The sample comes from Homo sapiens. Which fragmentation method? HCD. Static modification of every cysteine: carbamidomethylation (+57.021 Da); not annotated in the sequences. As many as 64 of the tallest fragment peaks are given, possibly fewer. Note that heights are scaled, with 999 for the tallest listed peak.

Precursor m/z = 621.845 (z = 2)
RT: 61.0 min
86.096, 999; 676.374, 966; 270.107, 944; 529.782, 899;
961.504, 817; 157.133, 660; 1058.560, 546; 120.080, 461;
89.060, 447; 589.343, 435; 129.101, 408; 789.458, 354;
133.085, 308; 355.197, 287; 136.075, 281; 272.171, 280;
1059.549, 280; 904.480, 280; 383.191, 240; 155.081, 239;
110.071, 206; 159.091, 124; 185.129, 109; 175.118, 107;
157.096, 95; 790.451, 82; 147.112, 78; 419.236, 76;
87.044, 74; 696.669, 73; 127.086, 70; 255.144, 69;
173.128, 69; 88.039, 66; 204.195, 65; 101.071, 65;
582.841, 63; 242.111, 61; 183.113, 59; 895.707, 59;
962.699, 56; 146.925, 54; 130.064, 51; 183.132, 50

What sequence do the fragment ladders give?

The precursor m/z of 621.845 at charge 2+ translates to a neutral mass of 1241.675 Da.

Stepping through the y ions from the C-terminus, beginning from water plus a proton (19.018):
y1 175.118: +156.100 = R
y2 272.171: +97.053 = P
y3 419.236: +147.065 = F
y5 589.343: +170.107 = a gap consistent with A + V, or G + L/I
y6 676.374: +87.031 = S
y7 789.458: +113.084 = L/I
y8 904.480: +115.022 = D
y9 961.504: +57.024 = G
y10 1058.560: +97.056 = P
Intact peptide (MH+) less the final y ion: 184.12 = a gap consistent with A + L/I

These steps get as far as [184.12]PGDLS[170.107]FPR, leaving the gaps open. Mass does not tell L from I, so L stands for either.

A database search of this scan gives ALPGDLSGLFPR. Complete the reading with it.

AL accounts for the 184.12 gap (calc. 184.121).
GL accounts for the 170.107 gap (calc. 170.106).
The whole peptide comes to 1241.677 Da, against 1241.675 measured.

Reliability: confident, 99%
Ion assignments: y1 = 175.118, y2 = 272.171, y3 = 419.236, y5 = 589.343, y6 = 676.374, y7 = 789.458, y8 = 904.480, y9 = 961.504, y10 = 1058.560, y10(2+) = 529.782, b2 = 185.129, y2-NH3 = 255.144, a2 = 157.133, internal PG-CO = 127.086, internal PG = 155.081, internal PGD = 270.107, internal LPGD = 383.191, imm. L/I = 86.096, imm. D = 88.039, imm. F = 120.080